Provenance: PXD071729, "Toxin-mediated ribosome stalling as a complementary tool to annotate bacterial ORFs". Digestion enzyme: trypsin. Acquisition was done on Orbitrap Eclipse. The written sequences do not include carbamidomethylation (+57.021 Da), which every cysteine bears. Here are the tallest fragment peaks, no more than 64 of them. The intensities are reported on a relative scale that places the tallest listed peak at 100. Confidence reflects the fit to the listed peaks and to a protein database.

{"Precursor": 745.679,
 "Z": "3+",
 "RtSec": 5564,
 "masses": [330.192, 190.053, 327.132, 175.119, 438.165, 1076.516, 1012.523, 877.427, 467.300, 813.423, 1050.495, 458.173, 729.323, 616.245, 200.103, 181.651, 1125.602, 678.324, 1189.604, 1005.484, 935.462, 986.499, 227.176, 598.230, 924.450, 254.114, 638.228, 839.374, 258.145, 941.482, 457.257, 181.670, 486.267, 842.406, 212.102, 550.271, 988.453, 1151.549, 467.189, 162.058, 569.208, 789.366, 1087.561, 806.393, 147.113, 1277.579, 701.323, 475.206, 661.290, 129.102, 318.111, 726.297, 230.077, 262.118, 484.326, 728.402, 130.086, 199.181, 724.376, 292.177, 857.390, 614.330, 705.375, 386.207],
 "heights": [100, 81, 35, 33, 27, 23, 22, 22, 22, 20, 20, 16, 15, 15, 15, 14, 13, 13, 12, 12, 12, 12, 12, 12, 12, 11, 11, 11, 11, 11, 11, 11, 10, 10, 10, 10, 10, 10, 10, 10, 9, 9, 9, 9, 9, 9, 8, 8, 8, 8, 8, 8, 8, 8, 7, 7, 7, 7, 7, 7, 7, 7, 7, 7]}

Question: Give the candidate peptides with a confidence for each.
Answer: {"[Acetyl]-M[Oxidation]QPGGDMSALLAQAQQM[Oxidation]QQK": "98%"}

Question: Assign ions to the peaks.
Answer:
129.10  y1-18
130.09  y1-17
147.11  y1
162.06  a1
190.05  b1
212.10  int. PGG
230.08  int. GGD
254.11  b2-64
258.15  y2-17
318.11  b2
327.13  int. PGGD
386.21  y3-17
458.17  int. PGGDM
486.27  y4-64
550.27  y4
614.33  y5-64
661.29  y5-17
678.32  y5
789.37  y6-17
806.39  y6
813.42  y7-64
877.43  y7
941.48  y8-64
988.45  y8-17
1005.48  y8
1012.52  y9-64
1076.52  y9
1125.60  y10-64
1189.60  y10

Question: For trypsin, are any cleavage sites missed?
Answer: Missed cleavages: none.

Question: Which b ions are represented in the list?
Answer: b1 and b2.

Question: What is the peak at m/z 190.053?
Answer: m/z 190.053, ion b1, the first residue (M), charge 1+.